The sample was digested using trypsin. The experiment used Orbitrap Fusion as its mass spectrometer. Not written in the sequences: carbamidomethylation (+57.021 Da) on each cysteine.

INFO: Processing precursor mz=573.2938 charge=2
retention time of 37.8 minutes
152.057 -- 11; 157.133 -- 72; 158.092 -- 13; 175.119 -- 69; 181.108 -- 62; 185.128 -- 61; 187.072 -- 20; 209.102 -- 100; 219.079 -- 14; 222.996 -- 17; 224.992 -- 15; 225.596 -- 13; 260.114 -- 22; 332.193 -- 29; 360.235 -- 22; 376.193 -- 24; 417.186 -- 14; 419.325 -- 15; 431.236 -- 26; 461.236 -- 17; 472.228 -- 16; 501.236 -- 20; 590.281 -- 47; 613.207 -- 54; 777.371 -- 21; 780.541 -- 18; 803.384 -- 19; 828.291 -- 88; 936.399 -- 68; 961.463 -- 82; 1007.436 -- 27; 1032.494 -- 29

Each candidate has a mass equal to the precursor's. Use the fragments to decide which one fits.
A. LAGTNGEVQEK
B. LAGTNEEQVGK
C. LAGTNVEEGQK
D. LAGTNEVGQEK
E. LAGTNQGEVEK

(C)

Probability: 99%
Fragment ions: 157.133 (a2) | 185.128 (b2) | 332.193 (y3) | 461.236 (y4) | 472.228 (y9-H2O++) | 590.281 (y5) | 803.384 (y7) | 961.463 (y9) | 1032.494 (y10)